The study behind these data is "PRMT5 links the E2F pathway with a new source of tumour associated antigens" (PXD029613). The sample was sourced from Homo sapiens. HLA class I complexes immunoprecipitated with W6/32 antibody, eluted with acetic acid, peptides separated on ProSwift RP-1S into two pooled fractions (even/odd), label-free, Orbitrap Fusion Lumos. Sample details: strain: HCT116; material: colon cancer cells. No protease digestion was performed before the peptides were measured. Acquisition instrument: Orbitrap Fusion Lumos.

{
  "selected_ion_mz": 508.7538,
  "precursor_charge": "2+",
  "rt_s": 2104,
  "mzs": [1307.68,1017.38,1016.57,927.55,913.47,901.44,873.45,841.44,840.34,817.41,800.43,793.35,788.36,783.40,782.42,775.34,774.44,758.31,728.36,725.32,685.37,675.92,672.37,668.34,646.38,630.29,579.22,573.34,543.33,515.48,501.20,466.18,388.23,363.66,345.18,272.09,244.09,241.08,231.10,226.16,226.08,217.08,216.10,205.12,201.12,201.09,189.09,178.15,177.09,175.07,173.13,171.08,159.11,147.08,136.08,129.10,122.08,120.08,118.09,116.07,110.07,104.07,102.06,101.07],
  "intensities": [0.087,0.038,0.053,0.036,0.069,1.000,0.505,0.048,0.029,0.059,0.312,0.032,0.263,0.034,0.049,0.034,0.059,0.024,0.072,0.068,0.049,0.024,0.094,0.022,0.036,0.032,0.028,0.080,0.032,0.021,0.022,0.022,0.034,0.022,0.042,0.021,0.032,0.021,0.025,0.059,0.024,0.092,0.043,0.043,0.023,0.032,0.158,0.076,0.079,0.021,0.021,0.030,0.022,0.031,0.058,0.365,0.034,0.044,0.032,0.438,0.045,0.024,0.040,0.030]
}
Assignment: SEQERTGLP [99%]
Modified residues: none; Chemical formula: C41H69N13O17; Calculated mass: 1015.4934 Da; Intensity explained: 57%; Bond coverage: 6 of 8; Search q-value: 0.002; Protein: WD repeat-containing protein 37 (WDR37, Q9Y2I8); Residues: 31-39
Matched peaks: y1+ +P = 116.07, y5+ = 543.33, y6+ +E = 672.37, y7+ +Q = 800.43, b2+ +SE = 217.08, b5+ +QER = 630.29, b7+ +TG = 788.36, b8+ +L = 901.44, y7-H2O+ = 782.42, y7-NH3+ = 783.40, a2+ = 189.09, a8+ = 873.45, imm. Q = 101.07, imm. E = 102.06
Probably co-isolated: NEQEKVLSA (2+), giving y2+ = 177.09, b2+ = 244.09, b4+ = 501.20, y6+ = 646.38, b6+ = 728.36, y7+ = 774.44, b7+ = 841.44